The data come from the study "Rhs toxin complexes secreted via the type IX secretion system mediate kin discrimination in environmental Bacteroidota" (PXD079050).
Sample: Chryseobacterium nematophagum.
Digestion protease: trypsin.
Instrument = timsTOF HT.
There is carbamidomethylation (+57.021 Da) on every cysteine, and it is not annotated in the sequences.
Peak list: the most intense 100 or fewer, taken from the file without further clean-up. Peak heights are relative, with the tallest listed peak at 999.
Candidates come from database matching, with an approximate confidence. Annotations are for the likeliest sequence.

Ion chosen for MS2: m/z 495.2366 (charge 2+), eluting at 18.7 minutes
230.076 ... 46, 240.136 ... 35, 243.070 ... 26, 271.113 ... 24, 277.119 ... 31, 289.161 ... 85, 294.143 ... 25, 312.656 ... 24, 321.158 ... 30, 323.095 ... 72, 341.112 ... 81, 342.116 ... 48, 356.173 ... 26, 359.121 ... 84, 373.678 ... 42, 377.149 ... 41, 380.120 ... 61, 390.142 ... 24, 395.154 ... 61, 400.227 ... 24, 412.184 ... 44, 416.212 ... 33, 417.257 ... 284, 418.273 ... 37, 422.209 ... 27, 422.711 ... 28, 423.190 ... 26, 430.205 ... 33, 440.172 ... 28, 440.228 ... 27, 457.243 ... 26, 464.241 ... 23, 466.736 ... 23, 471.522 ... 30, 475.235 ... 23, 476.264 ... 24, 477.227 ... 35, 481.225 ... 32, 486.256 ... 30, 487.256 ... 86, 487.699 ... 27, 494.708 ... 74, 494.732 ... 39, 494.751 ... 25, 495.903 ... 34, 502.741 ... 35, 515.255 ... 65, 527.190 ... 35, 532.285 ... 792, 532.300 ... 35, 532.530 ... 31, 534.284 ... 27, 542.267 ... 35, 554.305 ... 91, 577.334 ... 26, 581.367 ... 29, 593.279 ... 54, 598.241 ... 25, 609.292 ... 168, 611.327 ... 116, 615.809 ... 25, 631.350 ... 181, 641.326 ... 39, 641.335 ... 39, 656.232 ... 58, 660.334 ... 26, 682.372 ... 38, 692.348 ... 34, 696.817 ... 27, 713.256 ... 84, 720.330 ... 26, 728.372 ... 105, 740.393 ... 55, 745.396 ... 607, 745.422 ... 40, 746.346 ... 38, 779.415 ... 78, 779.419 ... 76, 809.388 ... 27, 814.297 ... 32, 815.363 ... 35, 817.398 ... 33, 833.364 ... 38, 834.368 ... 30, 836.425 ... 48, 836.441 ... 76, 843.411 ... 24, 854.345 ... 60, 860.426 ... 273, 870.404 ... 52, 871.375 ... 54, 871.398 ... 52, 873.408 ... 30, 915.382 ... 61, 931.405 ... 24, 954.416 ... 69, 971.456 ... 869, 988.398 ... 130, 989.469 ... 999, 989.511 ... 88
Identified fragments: 289.161 y2+, 417.257 y3+, 532.285 y4+, 631.350 y5+, 745.396 y6+, 860.426 y7+, 359.121 b3+, 815.363 b7+, 400.227 y3-NH3+, 515.255 y4-NH3+, 728.372 y6-NH3+, 422.209 y7-NH3++, 341.112 b3-H2O+, 440.172 b4-H2O+, 989.469 precursor+, 457.243 int. NVDK, 422.711 y7-NH3++ iso1
Potential peptides:
  EDNVDKNR (confidence 0.99)
Formula: C38H64N14O17 | Calculated monoisotopic mass: 988.4574 Da | Explained intensity: 45% | Protein match: 3-oxoacyl-[acyl-carrier-protein] synthase 2 (fabF, A0A3M7TJD1) | Position in protein: 93-100 | Peptide ends: one end was not made by the enzyme | Order not fixed by the main ion series: none